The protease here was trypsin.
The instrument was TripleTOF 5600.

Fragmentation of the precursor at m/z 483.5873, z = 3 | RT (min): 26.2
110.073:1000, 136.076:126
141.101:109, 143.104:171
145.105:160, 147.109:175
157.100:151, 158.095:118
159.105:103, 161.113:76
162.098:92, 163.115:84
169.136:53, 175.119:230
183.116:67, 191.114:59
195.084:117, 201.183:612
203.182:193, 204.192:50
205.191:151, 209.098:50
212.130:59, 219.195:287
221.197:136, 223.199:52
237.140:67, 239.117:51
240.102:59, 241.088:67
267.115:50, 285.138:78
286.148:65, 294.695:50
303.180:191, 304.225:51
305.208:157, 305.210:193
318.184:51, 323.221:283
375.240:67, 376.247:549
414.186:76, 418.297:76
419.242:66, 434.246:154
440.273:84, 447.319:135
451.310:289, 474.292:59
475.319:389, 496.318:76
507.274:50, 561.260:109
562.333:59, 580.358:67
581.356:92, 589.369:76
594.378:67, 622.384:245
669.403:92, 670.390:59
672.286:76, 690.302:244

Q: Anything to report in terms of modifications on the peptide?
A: Yes. To be listed: an iTRAQ 8-plex tag on the N-terminus.

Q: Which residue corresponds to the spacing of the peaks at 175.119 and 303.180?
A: The separation is 128.061, consistent with glutamine (Q) at residue mass 128.059.

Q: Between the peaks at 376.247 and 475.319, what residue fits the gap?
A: The gap is 99.072, which matches valine (V), residue mass 99.068.

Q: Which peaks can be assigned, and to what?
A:
175.119: y1 +R
303.180: y2 +Q
561.260: y4 +EE
690.302: y5 +E
414.186: y6++ +H
376.247: b1 +(itraq8)-A
475.319: b2 +V
622.384: b3 +F
158.095: y1-NH3
286.148: y2-NH3
672.286: y5-H2O
447.319: a2
110.073: immonium H
305.210: intact tag

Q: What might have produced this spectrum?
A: {"(itraq8)-AVFHEEEQR": "near certain"}

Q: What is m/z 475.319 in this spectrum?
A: Peak m/z 475.319 -> b2: the first 2 residues (AV), charge 1+.

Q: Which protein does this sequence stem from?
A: AP-3 complex subunit delta-1 (AP3D1, O14617), residues 643 to 651.

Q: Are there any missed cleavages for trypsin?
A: No missed sites.